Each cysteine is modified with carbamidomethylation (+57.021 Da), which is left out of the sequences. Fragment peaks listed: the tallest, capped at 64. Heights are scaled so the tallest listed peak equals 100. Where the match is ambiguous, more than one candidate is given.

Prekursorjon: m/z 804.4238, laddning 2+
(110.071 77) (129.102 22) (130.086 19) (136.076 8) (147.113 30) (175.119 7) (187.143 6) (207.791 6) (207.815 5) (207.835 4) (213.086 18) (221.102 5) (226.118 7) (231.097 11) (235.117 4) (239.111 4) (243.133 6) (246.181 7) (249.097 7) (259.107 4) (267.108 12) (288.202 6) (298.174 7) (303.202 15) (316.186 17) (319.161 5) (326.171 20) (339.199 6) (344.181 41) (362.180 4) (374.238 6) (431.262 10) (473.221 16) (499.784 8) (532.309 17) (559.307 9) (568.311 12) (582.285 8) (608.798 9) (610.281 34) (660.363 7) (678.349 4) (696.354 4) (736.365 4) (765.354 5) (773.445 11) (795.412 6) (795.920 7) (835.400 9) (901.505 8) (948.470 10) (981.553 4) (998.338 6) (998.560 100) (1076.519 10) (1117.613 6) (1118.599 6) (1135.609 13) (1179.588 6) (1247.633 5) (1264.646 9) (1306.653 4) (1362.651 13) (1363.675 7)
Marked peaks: 147.11 = y1, 246.18 = y2, 303.20 = y3, 374.24 = y4, 431.26 = y5, 532.31 = y6, 660.36 = y7, 773.45 = y8, 901.51 = y9, 998.56 = y10, 499.78 = y10(2+), 1135.61 = y11, 568.31 = y11(2+), 1264.65 = y12, 231.10 = b2, 344.18 = b3, 473.22 = b4, 610.28 = b5, 835.40 = b7, 948.47 = b8, 1076.52 = b9, 1362.65 = b13, 129.10 = y1-H2O, 130.09 = y1-NH3, 1117.61 = y11-H2O, 1118.60 = y11-NH3, 559.31 = y11-H2O(2+), 1247.63 = y12-NH3, 213.09 = b2-H2O, 326.17 = b3-H2O, 608.80 = b11-H2O(2+), 316.19 = a3, 582.29 = a5, 795.41 = p-H2O(2+), 795.92 = p-NH3(2+), 226.12 = PQ internal, 235.12 = HP internal, 239.11 = EH-CO internal, 243.13 = IE internal, 249.10 = EH-H2O internal, 267.11 = EH internal, 339.20 = PQL internal, 110.07 = immonium H
Best candidate: (ac)-STIEHPQLQTGAGVK
Match confidence: 99%
Also possible: none found
Theoretical neutral mass: 1606.8315 Da; Explained intensity: 86%; Cleavages seen: 13 of 14; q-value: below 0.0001; Measured neutral mass: 1606.833 Da

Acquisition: The enzyme used for digestion was trypsin. Instrument = Q Exactive; fragmentation = HCD.